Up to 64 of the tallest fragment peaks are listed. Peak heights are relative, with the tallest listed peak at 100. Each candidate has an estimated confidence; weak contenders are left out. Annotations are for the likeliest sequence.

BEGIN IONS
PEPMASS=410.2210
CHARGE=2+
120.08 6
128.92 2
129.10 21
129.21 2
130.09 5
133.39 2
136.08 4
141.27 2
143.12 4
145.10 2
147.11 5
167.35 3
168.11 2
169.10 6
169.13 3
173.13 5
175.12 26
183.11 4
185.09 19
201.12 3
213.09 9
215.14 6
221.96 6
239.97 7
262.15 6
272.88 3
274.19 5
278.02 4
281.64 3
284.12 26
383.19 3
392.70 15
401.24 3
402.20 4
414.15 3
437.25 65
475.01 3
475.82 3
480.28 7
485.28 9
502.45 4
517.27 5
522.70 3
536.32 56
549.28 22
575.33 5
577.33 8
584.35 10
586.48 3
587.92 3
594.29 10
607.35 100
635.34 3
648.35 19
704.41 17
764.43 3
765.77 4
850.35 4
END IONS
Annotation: y1 +R (175.12), y2 +V (274.19), y3 +Y (437.25), y4 +V (536.32), y5 +A (607.35), y6 +P (704.41), b2 +DP (213.09), b3 +A (284.12), b4 +V (383.19), a2 (185.09), PA internal (169.10), imm(Y) (136.08)
ID: DPAVYVR
Estimated probability: 99%
Other possibilities: nothing close
Precursor error: -1.5 ppm | Explained intensity: 56% | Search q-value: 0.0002

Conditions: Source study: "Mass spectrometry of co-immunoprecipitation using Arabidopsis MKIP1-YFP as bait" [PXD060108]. The material is from Arabidopsis thaliana. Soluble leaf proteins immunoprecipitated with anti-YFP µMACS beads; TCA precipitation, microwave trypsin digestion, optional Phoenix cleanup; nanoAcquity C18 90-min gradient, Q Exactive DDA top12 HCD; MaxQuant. Sample conditions: strain: Col-0; extract: anti-YFP co-immunoprecipitate. Proteins were cut into peptides with trypsin. Instrument | Q Exactive. Peaks come from MaxQuant's processed lists, in which most multiply charged fragments are given as 1+.